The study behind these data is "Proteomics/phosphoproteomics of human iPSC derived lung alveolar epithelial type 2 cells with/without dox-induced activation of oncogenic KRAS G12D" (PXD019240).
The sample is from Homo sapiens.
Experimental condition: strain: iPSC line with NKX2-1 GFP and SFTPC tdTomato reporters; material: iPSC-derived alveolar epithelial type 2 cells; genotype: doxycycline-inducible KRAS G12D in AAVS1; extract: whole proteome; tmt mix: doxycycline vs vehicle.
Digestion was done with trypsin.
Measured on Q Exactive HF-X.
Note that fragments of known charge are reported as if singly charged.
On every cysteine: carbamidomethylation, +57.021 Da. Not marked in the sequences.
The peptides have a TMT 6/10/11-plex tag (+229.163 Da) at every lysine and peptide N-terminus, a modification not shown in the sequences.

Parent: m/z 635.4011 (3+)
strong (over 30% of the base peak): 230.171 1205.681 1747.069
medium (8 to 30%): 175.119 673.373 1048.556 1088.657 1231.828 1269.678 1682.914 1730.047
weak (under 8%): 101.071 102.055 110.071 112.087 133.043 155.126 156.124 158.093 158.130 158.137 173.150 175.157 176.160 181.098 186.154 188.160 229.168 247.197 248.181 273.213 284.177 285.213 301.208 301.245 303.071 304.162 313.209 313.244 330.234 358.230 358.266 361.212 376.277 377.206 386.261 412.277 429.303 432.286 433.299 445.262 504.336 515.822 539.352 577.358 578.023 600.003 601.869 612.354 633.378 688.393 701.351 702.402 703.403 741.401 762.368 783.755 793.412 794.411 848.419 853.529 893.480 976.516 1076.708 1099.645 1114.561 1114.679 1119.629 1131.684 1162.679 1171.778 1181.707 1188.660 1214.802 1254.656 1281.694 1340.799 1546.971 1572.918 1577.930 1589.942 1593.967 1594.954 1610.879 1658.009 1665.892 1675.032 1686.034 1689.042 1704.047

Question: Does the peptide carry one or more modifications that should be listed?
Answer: No modifications to list.

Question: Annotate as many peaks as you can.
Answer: 175.119 -> y1 +R | 1231.828 -> y7 | 1546.971 -> y10 +SID | 358.230 -> b1 +Q | 445.262 -> b2 +S | 673.373 -> b4 +ID | 515.822 -> b5++ +K | 1131.684 -> b6 +T | 601.869 -> b7++ +A | 158.093 -> y1-NH3 | 1214.802 -> y7-NH3 | 330.234 -> a1 | 101.071 -> Imm-Q | 112.087 -> Imm-R-NH3 | 230.171 -> whole tag

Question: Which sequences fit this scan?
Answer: QSIDKTAGKIR
Assignment confidence: 0.99

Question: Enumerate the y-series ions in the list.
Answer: y1, y7 and y10.